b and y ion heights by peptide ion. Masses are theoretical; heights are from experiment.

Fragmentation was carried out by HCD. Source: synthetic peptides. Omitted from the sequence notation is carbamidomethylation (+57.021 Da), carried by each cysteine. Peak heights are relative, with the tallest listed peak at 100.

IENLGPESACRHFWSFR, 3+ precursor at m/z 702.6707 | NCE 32
175.119|15 "y1"
243.134|30 "b2"
322.187|2 "y2"
357.177|25 "b3"
409.219|2 "y3"
470.261|2 "b4"
595.299|4 "y4"
633.801|2 "y9^2"
677.317|14 "y10^2"
741.838|3 "y11^2"
742.367|6 "y5"
790.365|41 "y12^2"
818.875|100 "y13^2"
875.418|23 "y14^2"
879.426|6 "y6"
932.439|52 "y15^2"
996.960|22 "y16^2"

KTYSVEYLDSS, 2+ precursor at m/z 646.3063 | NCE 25
106.050|18 "y1"
193.082|78 "y2"
230.150|7 "b2"
308.109|26 "y3"
393.213|11 "b3"
421.193|15 "y4"
436.213|11 "b7^2"
480.245|6 "b4"
492.755|10 "b8^2"
550.269|17 "b9^2"
579.314|48 "b5"
584.256|17 "y5"
593.785|29 "b10^2"
708.356|59 "b6"
713.299|12 "y6"
871.420|94 "b7"
984.504|77 "b8"
1099.531|100 "b9"
1186.563|11 "b10"

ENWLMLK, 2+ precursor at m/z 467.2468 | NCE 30
147.113|76 "y1"
244.093|11 "b2"
260.197|55 "y2"
391.237|100 "y3"
430.172|5 "b3"
504.321|57 "y4"
690.401|44 "y5"
804.444|6 "y6"

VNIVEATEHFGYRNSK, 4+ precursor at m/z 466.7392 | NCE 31
147.113|18 "y1"
214.119|43 "b2"
234.145|3 "y2"
327.203|7 "b3"
348.188|3 "y3"
362.690|4 "y6^2"
413.535|4 "y10^3"
436.225|6 "y7^2"
437.214|5 "y11^3"
480.229|2 "y12^3"
504.289|7 "y4"
504.754|30 "y8^2"
513.251|4 "y13^3"
569.275|12 "y9^2"
619.799|28 "y10^2"
655.318|62 "y11^2"
719.839|100 "y12^2"
724.374|28 "y6"
769.373|71 "y13^2"
871.442|27 "y7"
1008.501|13 "y8"
1137.544|4 "y9"
1238.591|2 "y10"

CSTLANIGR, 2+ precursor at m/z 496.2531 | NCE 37
175.119|19 "y1"
232.140|14 "y2"
248.070|17 "b2"
345.224|10 "y3"
349.118|15 "b3"
459.267|33 "y4"
530.305|100 "y5"
643.389|53 "y6"
744.436|64 "y7"
831.468|30 "y8"

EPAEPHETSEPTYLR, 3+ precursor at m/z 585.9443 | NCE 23
175.119|2 "y1"
288.203|4 "y2"
325.187|100 "y5^2"
389.708|2 "y6^2"
451.266|9 "y3"
552.314|11 "y4"
616.799|4 "y10^2"
649.367|91 "y5"
653.283|4 "b12^2"
665.325|78 "y11^2"
729.847|5 "y12^2"
765.365|10 "y13^2"
778.409|5 "y6"
865.441|4 "y7"
966.489|2 "y8"
1095.532|3 "y9"

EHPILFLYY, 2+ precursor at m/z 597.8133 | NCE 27
182.081|53 "y1"
267.109|7 "b2"
345.145|51 "y2"
364.162|1 "b3"
369.203|2 "b6^2"
425.745|5 "b7^2"
458.229|2 "y3"
477.246|6 "b4"
507.276|2 "b8^2"
590.330|15 "b5"
737.398|51 "b6"
850.482|100 "b7"
1013.545|37 "b8"

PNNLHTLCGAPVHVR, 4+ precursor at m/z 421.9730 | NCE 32
175.119|29 "y1"
206.127|20 "y3^2"
212.103|9 "b2"
274.187|22 "y2"
288.648|11 "b5^2"
304.187|34 "y5^2"
326.146|16 "b3"
339.172|10 "b6^2"
368.217|3 "y7^2"
395.714|4 "b7^2"
411.246|75 "y3"
439.230|9 "b4"
448.232|9 "y8^2"
475.729|3 "b8^2"
504.240|12 "b9^2"
510.315|26 "y4"
576.289|8 "b5"
607.367|100 "y5"
677.337|3 "b6"
678.405|3 "y6"
735.426|21 "y7"
895.457|12 "y8"
1007.473|3 "b9"

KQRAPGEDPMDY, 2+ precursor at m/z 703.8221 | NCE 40
182.081|36 "y1"
297.108|22 "y2"
319.690|3 "b6^2"
384.212|16 "b7^2"
413.262|20 "b3"
428.149|3 "y3"
441.725|34 "b8^2"
484.299|14 "b4"
490.251|11 "b9^2"
525.201|10 "y4"
555.772|5 "b10^2"
581.352|4 "b5"
613.285|5 "b11^2"
638.373|6 "b6"
767.416|24 "b7"
882.443|100 "b8"
979.496|3 "b9"
1225.563|3 "b11"

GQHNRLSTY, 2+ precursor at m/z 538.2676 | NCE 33
182.081|30 "y1"
186.087|18 "b2"
283.129|22 "y2"
297.149|16 "b5^2"
323.146|12 "b3"
353.691|15 "b6^2"
370.161|2 "y3"
397.207|26 "b7^2"
445.728|100 "y7^2"
447.731|14 "b8^2"
483.245|2 "y4"
593.290|11 "b5"
639.346|13 "y5"
706.374|12 "b6"
753.389|69 "y6"
793.406|14 "b7"
890.448|80 "y7"
894.454|5 "b8"

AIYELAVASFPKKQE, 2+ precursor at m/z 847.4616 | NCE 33
148.060|2 "y1"
185.128|26 "b2"
276.119|8 "y2"
348.192|29 "b3"
404.214|26 "y3"
467.753|2 "y8^2"
477.234|61 "b4"
517.287|3 "y9^2"
532.309|7 "y4"
552.806|3 "y10^2"
590.318|18 "b5"
609.348|6 "y11^2"
629.362|100 "y5"
661.356|23 "b6"
673.869|3 "y12^2"
755.401|9 "y13^2"
760.424|7 "b7"
773.935|2 "b14^2"
776.430|19 "y6"
811.943|1 "y14^2"
831.461|3 "b8"
863.462|23 "y7"
918.493|2 "b9"
934.499|43 "y8"
1033.568|33 "y9"
1104.605|38 "y10"
1217.689|17 "y11"
1346.731|8 "y12"
1418.804|3 "b13"
1509.795|6 "y13"

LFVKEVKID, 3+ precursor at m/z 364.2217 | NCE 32
134.045|31 "y1"
247.129|29 "y2"
261.160|22 "b2"
366.219|79 "y6^2"
375.224|98 "y3"
415.753|23 "y7^2"
422.768|16 "b7^2"
474.292|50 "y4"
489.287|18 "y8^2"
603.335|80 "y5"
731.430|100 "y6"